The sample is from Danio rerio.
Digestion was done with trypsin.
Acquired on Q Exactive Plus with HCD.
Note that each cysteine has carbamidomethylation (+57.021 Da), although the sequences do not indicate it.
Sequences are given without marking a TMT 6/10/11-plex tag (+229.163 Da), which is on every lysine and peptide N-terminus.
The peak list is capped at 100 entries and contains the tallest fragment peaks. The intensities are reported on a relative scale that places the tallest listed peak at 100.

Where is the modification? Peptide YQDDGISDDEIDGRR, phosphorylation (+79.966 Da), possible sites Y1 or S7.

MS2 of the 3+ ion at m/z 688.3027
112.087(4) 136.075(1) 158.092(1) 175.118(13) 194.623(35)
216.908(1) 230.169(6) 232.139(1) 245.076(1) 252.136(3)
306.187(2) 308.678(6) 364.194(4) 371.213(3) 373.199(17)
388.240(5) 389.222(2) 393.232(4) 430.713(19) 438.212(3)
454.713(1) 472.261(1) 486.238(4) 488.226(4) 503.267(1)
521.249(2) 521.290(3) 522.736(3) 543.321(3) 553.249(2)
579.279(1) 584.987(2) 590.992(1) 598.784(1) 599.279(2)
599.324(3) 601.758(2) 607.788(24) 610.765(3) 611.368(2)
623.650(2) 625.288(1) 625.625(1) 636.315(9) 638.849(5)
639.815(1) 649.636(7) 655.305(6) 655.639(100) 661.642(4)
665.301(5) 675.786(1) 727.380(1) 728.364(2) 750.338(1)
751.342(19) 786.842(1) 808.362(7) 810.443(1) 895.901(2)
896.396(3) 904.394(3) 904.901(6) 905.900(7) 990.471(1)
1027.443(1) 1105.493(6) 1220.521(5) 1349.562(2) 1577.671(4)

Placement on S7 fits b(3) at 636.315, b(4) at 751.342 and b(5) at 808.362; placement on Y1 does not. The modification is on S7: YQDDGIS[+79.9663]DDEIDGRR.

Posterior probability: 99%
Annotation: [(175.118, "y(1)"), (388.240, "y(3)"), (194.623, "y(3)^2"), (503.267, "y(4)"), (252.136, "y(4)^2"), (308.678, "y(5)^2"), (373.199, "y(6)^2"), (430.713, "y(7)^2"), (488.226, "y(8)^2"), (393.232, "b(1)"), (521.290, "b(2)"), (636.315, "b(3)"), (751.342, "b(4)"), (808.362, "b(5)"), (158.092, "y(1)-17"), (371.213, "y(3)-17"), (486.238, "y(4)-17"), (599.324, "y(5)-17"), (727.380, "y(6)-18"), (728.364, "y(6)-17"), (364.194, "y(6)-18^2"), (522.736, "y(9)-98^2"), (579.279, "y(10)-98^2"), (607.788, "y(11)-98^2"), (665.301, "y(12)-98^2"), (786.842, "y(14)-98^2"), (990.471, "b(7)-98"), (1105.493, "b(8)-98"), (1220.521, "b(9)-98"), (1349.562, "b(10)-98"), (1577.671, "b(12)-98"), (895.901, "b(14)-98^2"), (655.639, "precursor-98^3"), (245.076, "internal DE"), (112.087, "imm. R-17"), (136.075, "imm. Y"), (230.169, "whole tag"), (896.396, "b(14)-98^2 isotope")]